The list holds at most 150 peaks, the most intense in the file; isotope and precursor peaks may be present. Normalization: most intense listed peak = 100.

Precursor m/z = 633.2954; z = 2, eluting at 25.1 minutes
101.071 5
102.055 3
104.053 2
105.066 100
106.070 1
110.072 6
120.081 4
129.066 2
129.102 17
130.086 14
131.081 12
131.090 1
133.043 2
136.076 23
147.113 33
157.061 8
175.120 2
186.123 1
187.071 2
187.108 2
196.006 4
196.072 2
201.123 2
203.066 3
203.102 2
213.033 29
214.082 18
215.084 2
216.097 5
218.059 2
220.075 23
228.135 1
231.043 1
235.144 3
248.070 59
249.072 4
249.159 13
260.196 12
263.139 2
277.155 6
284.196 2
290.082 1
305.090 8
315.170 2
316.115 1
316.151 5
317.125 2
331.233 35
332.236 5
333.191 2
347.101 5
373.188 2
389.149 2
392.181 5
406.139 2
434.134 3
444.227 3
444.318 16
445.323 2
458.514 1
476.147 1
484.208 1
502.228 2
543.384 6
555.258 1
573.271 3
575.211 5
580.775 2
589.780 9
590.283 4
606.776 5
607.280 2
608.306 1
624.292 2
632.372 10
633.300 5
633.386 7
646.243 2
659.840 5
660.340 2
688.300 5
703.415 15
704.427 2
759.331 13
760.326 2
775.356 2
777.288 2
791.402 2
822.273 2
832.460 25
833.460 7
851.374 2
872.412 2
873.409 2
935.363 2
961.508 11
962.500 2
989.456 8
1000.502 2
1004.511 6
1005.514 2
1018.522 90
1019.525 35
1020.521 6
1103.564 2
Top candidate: SC(cam)GEEC(cam)VIAIK
Match probability: 99%
Mods: carbamidomethylation on C2 and carbamidomethylation on C6; Formula: C51H88N14O19S2; Calculated mass: 1264.5792 Da; Matched intensity: 56%; Bonds covered: 10 of 10; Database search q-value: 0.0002; Order not fixed by the main ion series: none
Peak annotations: 102.055 = imm E, 129.102 = y1-H2O, 130.086 = y1-NH3, 131.090 = y1-NH3 M+1, 133.043 = imm C(cam), 147.113 = y1, 187.071 = int(GE), 218.059 = int(C(cam)G), 220.075 = a2, 248.070 = b2, 249.072 = b2 M+1, 260.196 = y2, 284.196 = int(VIA), 290.082 = int(EC(cam)), 305.090 = b3, 316.115 = int(GEE), 331.233 = y3, 332.236 = y3 M+1, 347.101 = int(C(cam)GE), 373.188 = int(C(cam)VI), 389.149 = int(EC(cam)V), 406.139 = a4, 434.134 = b4, 444.227 = int(C(cam)VIA), 444.318 = y4, 445.323 = y4 M+1, 476.147 = int(C(cam)GEE), 543.384 = y5, 580.775 = y10-H2O 2+, 589.780 = y10 2+, 590.283 = y10 2+ M+1, 624.292 = precursor-H2O 2+, 633.300 = precursor 2+, 703.415 = y6, 822.273 = b7, 832.460 = y7, 833.460 = y7 M+1, 935.363 = b8, 961.508 = y8, 1018.522 = y9, 1019.525 = y9 M+1, 1020.521 = y9 M+2

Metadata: Sample details: material: salivary glands (mature females); extract: soluble protein, trypsin digest. The peptides come from proteins digested with trypsin. The mass spectrometer used for acquisition was Q Exactive Plus.